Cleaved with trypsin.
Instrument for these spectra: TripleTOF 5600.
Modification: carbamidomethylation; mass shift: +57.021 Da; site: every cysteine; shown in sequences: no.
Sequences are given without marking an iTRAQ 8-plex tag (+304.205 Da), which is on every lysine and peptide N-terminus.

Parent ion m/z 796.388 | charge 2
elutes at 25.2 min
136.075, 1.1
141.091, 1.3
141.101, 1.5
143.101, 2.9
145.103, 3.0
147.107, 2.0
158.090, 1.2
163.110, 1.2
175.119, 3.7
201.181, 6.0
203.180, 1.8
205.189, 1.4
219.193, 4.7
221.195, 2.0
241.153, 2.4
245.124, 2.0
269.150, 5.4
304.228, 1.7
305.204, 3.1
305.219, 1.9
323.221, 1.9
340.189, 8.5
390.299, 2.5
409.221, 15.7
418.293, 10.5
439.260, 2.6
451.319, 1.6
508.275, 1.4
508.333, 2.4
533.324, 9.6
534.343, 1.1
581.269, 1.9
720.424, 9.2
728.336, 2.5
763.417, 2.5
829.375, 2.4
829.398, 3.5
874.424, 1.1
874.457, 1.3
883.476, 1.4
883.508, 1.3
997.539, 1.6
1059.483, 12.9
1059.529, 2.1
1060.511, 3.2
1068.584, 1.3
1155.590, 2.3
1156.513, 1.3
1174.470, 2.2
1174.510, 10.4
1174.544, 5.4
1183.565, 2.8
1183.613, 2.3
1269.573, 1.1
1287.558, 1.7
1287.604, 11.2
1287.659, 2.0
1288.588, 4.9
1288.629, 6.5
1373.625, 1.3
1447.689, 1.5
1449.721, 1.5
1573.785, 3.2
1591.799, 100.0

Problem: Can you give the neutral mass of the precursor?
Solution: The value is 1590.761 Da, the product of (m/z − 1.00728) and 2.

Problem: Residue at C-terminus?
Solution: R = arginine.

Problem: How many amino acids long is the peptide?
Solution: A total of 11 residues.

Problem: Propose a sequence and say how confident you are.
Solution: IDTETFGDFSR
How sure: almost certain
Other candidates: none in contention

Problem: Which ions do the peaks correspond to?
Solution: 1591.799 = p, 409.221 = y3, 1059.483 = y9, 418.293 = b1, 1174.510 = y10, 533.324 = b2, 175.119 = y1, 1183.565 = b8, 390.299 = a1, 728.336 = y6, 763.417 = b4, 829.375 = y7, 1155.590 = a8, 245.124 = y2-NH3, 581.269 = y5, 1156.513 = y10-H2O, 158.090 = y1-NH3